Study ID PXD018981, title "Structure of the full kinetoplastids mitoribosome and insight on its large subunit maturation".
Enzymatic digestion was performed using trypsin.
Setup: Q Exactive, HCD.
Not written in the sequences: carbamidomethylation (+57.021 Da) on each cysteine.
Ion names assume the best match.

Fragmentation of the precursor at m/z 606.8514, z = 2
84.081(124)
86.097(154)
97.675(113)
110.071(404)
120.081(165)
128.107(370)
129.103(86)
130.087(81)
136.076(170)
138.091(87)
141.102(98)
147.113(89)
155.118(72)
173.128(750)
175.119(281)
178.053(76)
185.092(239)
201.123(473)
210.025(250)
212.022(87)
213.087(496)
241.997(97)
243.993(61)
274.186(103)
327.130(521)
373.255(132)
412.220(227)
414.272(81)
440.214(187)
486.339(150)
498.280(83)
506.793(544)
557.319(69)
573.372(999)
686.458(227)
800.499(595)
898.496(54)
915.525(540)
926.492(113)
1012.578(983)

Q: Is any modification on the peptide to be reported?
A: Negative.

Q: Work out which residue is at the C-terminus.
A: Arginine (R)

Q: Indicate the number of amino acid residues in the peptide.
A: It contains 11 residues.

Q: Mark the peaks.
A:
immonium L/I 86.097
a2 173.128
y1 175.119
internal-PD-CO 185.092
b2 201.123
internal-PD 213.087
y2 274.186
internal-PDN 327.130
y3 373.255
internal-PDNI 440.214
y4 486.339
y9-NH3++ 498.280
y9++ 506.793
y10++ 557.319
y5 573.372
y6 686.458
y7 800.499
y8-NH3 898.496
y8 915.525
y9 1012.578

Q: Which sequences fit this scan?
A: VTPDNISLVVR (0.99)

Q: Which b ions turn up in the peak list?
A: b2.

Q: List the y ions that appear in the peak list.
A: y1, y2, y3, y4, y5, y6, y7, y8, y9 and y10.

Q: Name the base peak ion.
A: The signal at m/z 573.372 corresponds to y5, namely the last 5 residues (SLVVR), charge 1+.